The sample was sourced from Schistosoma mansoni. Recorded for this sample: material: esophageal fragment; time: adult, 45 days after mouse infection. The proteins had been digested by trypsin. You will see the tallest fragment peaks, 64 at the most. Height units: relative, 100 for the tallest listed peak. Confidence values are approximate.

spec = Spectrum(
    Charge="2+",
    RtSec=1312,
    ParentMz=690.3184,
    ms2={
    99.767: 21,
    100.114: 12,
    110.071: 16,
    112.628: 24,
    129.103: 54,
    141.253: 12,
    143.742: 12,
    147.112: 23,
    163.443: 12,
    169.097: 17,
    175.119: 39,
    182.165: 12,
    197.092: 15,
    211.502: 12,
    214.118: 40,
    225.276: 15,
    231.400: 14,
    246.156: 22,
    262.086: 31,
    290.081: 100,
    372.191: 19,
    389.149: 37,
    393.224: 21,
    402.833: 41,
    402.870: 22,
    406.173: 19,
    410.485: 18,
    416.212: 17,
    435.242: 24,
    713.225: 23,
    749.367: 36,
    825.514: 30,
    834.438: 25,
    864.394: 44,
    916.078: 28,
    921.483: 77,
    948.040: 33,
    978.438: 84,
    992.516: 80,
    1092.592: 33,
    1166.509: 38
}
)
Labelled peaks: 175.119 is y1 +R | 246.156 is y2 +A | 393.224 is y3 +F | 749.367 is y6 +NNQ | 864.394 is y7 +D | 978.438 is y8 +N | 1166.509 is y10 +ST | 214.118 is b2 +VN | 197.092 is b2-NH3
Best hit: VNSTNDNNQFAR
Estimated confidence: 99%
Elemental formula: C55H86N20O22
Intensity explained: 27%
Backbone bonds with an ion: 7 of 11
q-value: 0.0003
From protein: DH domain-containing protein (A0A3Q0KRP4)
Position in protein: 489-500
Residues whose order the peaks leave open: V1-N2, S3-T4, N7-Q9